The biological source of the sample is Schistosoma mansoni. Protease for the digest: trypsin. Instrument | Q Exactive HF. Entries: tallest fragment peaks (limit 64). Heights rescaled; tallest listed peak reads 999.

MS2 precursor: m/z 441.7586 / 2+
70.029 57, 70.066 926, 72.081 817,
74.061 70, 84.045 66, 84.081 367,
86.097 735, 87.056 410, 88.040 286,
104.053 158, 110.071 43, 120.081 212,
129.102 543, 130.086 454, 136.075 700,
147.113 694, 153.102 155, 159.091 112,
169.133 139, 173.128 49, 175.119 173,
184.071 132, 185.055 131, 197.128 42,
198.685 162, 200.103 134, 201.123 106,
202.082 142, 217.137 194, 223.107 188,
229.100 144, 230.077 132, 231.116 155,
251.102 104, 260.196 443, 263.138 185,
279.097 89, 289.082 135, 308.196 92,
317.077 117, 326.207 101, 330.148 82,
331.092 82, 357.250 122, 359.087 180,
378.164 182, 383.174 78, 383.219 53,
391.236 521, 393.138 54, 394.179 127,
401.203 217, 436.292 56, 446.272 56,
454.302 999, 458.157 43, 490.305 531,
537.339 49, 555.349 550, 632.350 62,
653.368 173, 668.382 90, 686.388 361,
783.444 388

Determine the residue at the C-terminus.
The residue is lysine (K).

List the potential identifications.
{"VPMTPPLK": "confident"}

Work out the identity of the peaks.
[(70.066, "imm P"), (72.081, "imm V"), (74.061, "imm T"), (84.081, "imm K-NH3"), (86.097, "imm L/I"), (104.053, "imm M"), (129.102, "y1-H2O"), (130.086, "y1-NH3"), (147.113, "y1"), (169.133, "a2"), (197.128, "b2"), (229.100, "int. PM"), (260.196, "y2"), (308.196, "int. PPL"), (330.148, "int. PMT"), (357.250, "y3"), (383.219, "y7-H2O 2+"), (436.292, "y4-H2O"), (454.302, "y4"), (537.339, "y5-H2O"), (555.349, "y5"), (668.382, "y6-H2O"), (686.388, "y6"), (783.444, "y7")]
Probable co-eluting peptide: NDYVMIK, 2+, precursor 441.72. Ions: b2 230.077, y3 391.236, b3 393.138, y4 490.305, y5 653.368